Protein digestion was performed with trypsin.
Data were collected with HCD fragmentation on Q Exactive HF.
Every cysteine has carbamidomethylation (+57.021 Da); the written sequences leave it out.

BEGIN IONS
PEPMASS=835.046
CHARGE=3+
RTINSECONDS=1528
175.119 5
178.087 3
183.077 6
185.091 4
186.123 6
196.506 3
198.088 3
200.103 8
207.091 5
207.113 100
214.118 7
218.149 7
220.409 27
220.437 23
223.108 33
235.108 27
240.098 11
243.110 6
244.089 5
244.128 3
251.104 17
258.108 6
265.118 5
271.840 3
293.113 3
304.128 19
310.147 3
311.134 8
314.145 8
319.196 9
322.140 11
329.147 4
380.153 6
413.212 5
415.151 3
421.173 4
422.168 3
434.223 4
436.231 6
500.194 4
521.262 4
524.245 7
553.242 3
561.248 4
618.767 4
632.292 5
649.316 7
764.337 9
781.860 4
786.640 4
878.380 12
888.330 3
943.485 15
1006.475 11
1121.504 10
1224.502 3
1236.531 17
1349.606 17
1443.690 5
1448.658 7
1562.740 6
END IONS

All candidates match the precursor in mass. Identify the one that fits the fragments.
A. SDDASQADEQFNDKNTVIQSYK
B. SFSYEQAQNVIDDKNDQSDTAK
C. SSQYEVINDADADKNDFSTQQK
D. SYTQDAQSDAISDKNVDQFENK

B, namely SFSYEQAQNVIDDKNDQSDTAK.

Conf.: very strong, 99%
Fragment ions: 218.149: y2, 319.196: y3, 434.223: y4, 521.262: y5, 649.316: y6, 764.337: y7, 878.380: y8, 1006.475: y9, 1121.504: y10, 561.248: y10^2, 1236.531: y11, 618.767: y11^2, 1349.606: y12, 1448.658: y13, 1562.740: y14, 781.860: y14^2, 235.108: b2, 322.140: b3, 632.292: y6-17, 304.128: b3-18, 207.113: a2, 186.123: internal-NV-28, 200.103: internal-QA, 214.118: internal-NV, 240.098: internal-EQ-18, 243.110: internal-QN, 244.089: internal-DQ, 244.128: internal-DK, 258.108: internal-EQ, 265.118: internal-YE-28, 293.113: internal-YE, 311.134: internal-EQA-18, 314.145: internal-AQN, 329.147: internal-EQA, 413.212: internal-AQNV